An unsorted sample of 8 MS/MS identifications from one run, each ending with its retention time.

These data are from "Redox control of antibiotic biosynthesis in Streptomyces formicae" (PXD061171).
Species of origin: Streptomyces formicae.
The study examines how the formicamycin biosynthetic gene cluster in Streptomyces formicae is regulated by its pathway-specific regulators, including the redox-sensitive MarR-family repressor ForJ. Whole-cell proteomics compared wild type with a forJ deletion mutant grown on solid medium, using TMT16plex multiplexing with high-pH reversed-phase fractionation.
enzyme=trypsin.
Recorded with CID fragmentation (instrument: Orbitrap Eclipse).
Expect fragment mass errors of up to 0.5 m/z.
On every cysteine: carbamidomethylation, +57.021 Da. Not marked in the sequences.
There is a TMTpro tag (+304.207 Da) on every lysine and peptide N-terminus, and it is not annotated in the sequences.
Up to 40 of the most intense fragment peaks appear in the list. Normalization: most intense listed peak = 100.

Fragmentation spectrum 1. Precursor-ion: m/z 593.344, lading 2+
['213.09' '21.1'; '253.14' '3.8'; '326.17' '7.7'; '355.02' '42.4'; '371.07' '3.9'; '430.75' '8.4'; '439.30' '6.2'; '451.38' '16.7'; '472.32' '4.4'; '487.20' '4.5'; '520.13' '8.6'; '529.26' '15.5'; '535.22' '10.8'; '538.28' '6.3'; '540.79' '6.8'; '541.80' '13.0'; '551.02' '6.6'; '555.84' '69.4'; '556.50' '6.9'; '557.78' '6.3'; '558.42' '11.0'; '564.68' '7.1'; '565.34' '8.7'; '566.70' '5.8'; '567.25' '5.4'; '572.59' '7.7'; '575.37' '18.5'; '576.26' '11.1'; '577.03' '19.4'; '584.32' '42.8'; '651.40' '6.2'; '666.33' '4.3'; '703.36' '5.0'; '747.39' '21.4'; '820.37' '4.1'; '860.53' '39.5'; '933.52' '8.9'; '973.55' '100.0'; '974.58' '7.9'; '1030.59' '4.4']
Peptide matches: {"DDLVLLHG": 0.99}
Peak annotations:
  213.09 y2 +HG
  326.17 y3 +L
  439.30 y4 +L
  538.28 y5 +V
  651.40 y6 +L
  535.22 b2 +DD
  747.39 b4 +LV
  860.53 b5 +L
  973.55 b6 +L
  555.84 b7++ +H
  584.32 p-H2O++
  974.58 b6 iso1
Eluted at 74.2 min

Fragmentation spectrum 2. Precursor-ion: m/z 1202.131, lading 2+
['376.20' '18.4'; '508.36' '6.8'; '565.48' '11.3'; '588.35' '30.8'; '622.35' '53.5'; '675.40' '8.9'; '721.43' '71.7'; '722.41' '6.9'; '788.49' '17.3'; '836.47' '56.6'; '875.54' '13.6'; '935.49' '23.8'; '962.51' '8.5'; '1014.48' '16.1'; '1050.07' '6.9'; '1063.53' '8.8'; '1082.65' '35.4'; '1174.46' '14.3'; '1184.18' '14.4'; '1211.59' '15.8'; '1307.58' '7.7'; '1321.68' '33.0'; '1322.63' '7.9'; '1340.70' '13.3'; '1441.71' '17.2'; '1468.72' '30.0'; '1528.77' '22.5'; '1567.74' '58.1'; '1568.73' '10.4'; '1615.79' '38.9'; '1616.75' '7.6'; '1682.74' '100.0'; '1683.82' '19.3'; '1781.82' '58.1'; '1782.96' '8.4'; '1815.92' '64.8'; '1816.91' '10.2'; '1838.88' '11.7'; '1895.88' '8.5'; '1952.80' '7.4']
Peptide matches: {"APDSLSSTEEFVDVGGGK": 0.99}
Peak annotations:
  508.36 y2 +GK
  565.48 y3 +G
  622.35 y4 +G
  721.43 y5 +V
  836.47 y6 +D
  935.49 y7 +V
  1082.65 y8 +F
  1211.59 y9 +E
  1340.70 y10 +E
  1441.71 y11 +T
  1528.77 y12 +S
  1615.79 y13 +S
  1815.92 y15 +SL
  1014.48 y17++ +PD
  376.20 b1 +A
  588.35 b3 +PD
  675.40 b4 +S
  788.49 b5 +L
  875.54 b6 +S
  962.51 b7 +S
  1063.53 b8 +T
  1321.68 b10 +EE
  1468.72 b11 +F
  1567.74 b12 +V
  1682.74 b13 +D
  1781.82 b14 +V
  1838.88 b15 +G
  1895.88 b16 +G
  1952.80 b17 +G
  1174.46 b9-H2O
  722.41 y5 iso1
  1568.73 b12 iso1
  1616.75 y13 iso1
  1683.82 b13 iso1
  1782.96 b14 iso1
  1816.91 y15 iso1
Eluted at 75.9 min

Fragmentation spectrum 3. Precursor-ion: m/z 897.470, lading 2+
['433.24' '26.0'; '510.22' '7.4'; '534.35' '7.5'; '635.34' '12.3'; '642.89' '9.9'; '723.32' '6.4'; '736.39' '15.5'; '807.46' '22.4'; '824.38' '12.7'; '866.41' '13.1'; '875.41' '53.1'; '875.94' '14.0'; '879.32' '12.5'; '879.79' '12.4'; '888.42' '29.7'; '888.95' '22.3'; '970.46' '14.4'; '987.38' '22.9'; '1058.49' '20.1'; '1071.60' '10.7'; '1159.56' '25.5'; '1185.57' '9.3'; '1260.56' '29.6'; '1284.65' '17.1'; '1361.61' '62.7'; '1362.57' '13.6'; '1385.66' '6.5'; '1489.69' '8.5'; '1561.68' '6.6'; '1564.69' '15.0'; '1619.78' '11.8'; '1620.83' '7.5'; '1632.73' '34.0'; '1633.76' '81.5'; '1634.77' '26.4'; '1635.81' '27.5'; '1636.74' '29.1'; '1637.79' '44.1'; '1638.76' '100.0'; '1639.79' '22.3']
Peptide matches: {"QTTTAYTNVTAYR": 0.99}
Peak annotations:
  510.22 y4
  723.32 y6 +NV
  824.38 y7 +T
  987.38 y8 +Y
  1058.49 y9 +A
  1159.56 y10 +T
  1260.56 y11 +T
  1361.61 y12 +T
  433.24 b1 +Q
  534.35 b2 +T
  635.34 b3 +T
  736.39 b4 +T
  807.46 b5 +A
  970.46 b6 +Y
  1071.60 b7 +T
  1185.57 b8 +N
  1284.65 b9 +V
  1385.66 b10 +T
  1619.78 b12 +AY
  888.42 p-H2O++
  1362.57 y12 iso1
  1620.83 b12 iso1
Eluted at 53.7 min

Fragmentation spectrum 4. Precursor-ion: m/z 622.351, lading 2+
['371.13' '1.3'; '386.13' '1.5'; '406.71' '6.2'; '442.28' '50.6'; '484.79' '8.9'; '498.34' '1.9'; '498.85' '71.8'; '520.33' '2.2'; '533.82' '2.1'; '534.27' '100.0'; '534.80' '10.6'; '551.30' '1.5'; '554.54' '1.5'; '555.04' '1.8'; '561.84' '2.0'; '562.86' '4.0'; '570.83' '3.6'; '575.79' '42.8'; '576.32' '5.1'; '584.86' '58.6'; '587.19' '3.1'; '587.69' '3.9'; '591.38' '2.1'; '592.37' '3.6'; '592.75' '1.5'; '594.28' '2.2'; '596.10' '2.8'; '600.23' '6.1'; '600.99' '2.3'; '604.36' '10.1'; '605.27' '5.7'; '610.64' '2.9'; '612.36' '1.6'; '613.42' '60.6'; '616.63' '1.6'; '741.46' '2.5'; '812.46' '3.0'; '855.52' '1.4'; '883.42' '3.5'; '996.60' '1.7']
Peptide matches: {"AVHEAALATG": 0.99}
Peak annotations:
  741.46 b4
  812.46 b5 +A
  883.42 b6 +A
  442.28 b6++
  996.60 b7 +L
  498.85 b7++
  534.27 b8++ +A
  584.86 b9++ +T
  594.28 b3-H2O
  613.42 p-H2O++
Eluted at 48.1 min

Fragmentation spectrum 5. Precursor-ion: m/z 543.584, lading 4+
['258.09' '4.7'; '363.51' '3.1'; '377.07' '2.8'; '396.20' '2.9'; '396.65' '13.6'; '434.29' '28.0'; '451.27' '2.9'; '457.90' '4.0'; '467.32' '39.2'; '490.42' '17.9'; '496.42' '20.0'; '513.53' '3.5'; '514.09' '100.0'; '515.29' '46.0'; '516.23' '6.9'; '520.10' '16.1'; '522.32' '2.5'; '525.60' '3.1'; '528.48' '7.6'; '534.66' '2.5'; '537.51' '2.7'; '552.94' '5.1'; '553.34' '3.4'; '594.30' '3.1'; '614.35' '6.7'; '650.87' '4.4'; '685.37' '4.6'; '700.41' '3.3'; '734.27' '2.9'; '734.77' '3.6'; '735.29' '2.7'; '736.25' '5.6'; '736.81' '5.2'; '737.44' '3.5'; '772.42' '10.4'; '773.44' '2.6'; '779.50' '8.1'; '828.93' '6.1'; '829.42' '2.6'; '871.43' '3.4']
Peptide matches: {"VKHDVIVSAVPATAR": 0.99}
Peak annotations:
  515.29 y5
  258.09 y5++
  614.35 y6 +V
  685.37 y7 +A
  772.42 y8 +S
  871.43 y9 +V
  650.87 b6++
  700.41 b7++ +V
  467.32 b7+++
  496.42 b8+++ +S
  779.50 b9++ +A
  520.10 b9+++
  490.42 b8-H2O+++
  516.23 y5 iso1
  773.44 y8 iso1
Eluted at 57.2 min

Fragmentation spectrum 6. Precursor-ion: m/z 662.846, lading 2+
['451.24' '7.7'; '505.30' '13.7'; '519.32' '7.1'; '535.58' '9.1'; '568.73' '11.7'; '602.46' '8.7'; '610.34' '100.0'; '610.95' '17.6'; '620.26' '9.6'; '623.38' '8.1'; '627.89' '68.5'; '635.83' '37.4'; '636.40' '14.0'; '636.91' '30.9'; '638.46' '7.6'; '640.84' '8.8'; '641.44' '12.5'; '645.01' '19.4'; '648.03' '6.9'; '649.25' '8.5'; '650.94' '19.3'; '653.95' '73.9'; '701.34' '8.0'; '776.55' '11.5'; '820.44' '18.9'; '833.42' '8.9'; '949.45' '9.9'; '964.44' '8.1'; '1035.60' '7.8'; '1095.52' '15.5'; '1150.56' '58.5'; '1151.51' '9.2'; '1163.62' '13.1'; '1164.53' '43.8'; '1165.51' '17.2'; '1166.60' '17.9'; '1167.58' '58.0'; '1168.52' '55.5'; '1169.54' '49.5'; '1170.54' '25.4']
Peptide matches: {"AESLAGMADR": 0.99}
Peak annotations:
  620.26 y6
  820.44 y8 +SL
  949.45 y9 +E
  505.30 b2 +AE
  776.55 b5 +SLA
  833.42 b6 +G
  964.44 b7 +M
  1035.60 b8 +A
  1150.56 b9 +D
  653.95 p-H2O++
  1151.51 b9 iso1
Eluted at 57.3 min

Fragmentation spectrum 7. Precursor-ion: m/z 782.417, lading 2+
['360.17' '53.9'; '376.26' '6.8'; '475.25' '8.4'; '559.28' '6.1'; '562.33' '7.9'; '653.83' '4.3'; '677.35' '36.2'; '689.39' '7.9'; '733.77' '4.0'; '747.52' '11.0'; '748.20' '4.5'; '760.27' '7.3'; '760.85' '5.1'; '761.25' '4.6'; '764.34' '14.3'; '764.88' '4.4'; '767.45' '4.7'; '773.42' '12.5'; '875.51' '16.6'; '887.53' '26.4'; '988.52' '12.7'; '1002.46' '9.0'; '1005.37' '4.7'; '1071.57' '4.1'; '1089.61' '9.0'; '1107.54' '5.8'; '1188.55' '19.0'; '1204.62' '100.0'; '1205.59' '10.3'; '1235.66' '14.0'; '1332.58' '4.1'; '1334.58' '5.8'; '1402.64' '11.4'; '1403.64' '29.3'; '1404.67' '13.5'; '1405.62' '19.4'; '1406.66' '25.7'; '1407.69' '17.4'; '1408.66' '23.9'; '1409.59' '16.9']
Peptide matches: {"AGEDVVLTDGAGR": 0.99}
Peak annotations:
  360.17 y4
  475.25 y5 +D
  689.39 y7 +LT
  887.53 y9 +VV
  1002.46 y10 +D
  1188.55 y12 +GE
  376.26 b1 +A
  562.33 b3 +GE
  677.35 b4 +D
  875.51 b6 +VV
  988.52 b7 +L
  1089.61 b8 +T
  1204.62 b9 +D
  1332.58 b11 +GA
  559.28 y6-NH3
  1071.57 b8-H2O
  773.42 p-H2O++
  1205.59 b9 iso1
Eluted at 51.4 min

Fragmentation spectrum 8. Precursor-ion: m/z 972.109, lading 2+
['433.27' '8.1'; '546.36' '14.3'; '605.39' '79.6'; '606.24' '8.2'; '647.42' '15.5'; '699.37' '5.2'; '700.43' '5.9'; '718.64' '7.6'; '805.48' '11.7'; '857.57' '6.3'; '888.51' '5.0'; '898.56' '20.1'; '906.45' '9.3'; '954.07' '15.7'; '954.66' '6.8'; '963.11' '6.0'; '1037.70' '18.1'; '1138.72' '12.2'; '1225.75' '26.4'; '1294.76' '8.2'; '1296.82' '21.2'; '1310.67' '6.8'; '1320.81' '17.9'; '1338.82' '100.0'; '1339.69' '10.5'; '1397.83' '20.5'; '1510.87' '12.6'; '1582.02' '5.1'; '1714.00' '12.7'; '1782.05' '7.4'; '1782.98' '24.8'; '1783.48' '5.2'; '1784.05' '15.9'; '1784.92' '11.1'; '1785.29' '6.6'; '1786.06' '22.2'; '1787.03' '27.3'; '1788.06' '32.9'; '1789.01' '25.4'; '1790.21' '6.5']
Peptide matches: {"GALTASTKPGK": 0.99}
Peak annotations:
  605.39 y3 +PGK
  1037.70 y4 +K
  1138.72 y5 +T
  1225.75 y6 +S
  1296.82 y7 +A
  1397.83 y8 +T
  699.37 y8++
  1510.87 y9 +L
  1582.02 y10 +A
  433.27 b2 +GA
  546.36 b3 +L
  647.42 b4 +T
  805.48 b6 +AS
  906.45 b7 +T
  1338.82 b8 +K
  700.43 b5-H2O
  888.51 b7-H2O
  1320.81 b8-H2O
  963.11 p-H2O++
  606.24 y3 iso1
  1339.69 b8 iso1
Eluted at 50.6 min